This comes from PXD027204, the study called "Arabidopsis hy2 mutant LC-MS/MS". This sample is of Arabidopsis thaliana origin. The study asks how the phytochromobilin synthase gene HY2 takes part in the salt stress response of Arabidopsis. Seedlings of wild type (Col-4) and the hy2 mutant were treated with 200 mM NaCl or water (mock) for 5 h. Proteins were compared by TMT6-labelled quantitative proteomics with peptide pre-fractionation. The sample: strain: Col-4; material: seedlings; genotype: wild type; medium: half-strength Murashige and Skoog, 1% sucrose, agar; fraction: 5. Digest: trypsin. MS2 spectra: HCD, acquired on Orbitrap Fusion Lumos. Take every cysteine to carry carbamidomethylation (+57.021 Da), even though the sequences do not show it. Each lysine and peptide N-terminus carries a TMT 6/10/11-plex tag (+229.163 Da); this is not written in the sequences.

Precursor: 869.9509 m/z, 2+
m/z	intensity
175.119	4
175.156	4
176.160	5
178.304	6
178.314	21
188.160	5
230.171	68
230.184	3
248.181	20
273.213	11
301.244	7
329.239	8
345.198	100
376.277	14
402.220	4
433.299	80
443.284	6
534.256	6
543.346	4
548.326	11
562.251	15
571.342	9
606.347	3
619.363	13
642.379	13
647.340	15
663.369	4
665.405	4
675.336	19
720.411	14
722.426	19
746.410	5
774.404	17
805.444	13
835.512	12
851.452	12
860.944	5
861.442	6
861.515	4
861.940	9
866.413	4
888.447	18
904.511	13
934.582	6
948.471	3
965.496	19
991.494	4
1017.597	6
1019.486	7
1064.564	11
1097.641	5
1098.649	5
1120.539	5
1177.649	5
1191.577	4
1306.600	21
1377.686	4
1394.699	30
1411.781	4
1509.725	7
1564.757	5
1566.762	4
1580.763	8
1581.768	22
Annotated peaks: y1 +K (376.277); y2 +G (433.299); y3 +D (548.326); y4 +A (619.363); y5 +T (720.411); y6 +M (851.452); y7 +N (965.496); y8 +V (1064.564); y9 +I (1177.649); y11 +GC (1394.699); b1 +N(deam) (345.198); b2 +G (402.220); b3 +C (562.251); b4 +I (675.336); b5 +V (774.404); b6 +N (888.447); b7 +M (1019.486); b8 +T (1120.539); b9 +A (1191.577); b10 +D (1306.600); y7-NH3 (948.471); y11-NH3 (1377.686); a3 (534.256); a4 (647.340); a5 (746.410); a7 (991.494); prec-H2O²⁺ (860.944); prec-NH3²⁺ (861.442); whole tag (230.171); prec-NH3²⁺+i (861.940)
Peptide candidates:
#1 N(deam)GCIVNMTADGK	confident
PTMs: deamidation on N1 | Monoisotopic mass: 1737.8795 Da | Error: +4.4 ppm | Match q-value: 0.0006 | Residues the ladder does not order: none